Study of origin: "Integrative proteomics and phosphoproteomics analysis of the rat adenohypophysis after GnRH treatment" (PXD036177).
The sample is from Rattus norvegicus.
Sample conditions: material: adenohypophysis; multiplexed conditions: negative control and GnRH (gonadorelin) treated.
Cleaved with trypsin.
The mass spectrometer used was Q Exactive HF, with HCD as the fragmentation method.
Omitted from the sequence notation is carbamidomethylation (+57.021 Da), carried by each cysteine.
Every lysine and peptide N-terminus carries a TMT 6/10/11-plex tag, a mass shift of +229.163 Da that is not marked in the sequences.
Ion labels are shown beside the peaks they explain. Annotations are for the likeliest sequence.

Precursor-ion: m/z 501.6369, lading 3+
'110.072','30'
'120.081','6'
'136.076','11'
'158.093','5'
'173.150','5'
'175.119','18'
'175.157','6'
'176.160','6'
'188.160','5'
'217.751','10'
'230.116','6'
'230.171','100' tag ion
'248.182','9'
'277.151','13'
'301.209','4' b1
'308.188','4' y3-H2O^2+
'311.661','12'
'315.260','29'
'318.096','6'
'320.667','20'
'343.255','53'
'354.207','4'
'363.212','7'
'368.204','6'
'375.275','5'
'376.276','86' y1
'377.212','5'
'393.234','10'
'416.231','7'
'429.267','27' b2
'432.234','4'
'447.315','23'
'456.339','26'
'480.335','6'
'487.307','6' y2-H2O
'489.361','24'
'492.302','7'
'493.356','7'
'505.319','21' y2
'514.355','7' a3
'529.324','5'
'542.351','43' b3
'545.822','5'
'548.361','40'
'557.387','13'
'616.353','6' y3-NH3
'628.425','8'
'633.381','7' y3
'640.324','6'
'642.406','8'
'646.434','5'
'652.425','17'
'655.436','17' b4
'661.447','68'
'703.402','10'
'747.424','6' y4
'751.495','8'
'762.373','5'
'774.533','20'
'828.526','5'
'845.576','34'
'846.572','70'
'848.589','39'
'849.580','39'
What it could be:
#1 AQLLTNQEK | confident, 99%
Chemical formula: C60[13C]8H117N15[15N]2O20
Mass error: +1.3 ppm
Cleavages seen: 8 of 8
Order not fixed by the main ion series: none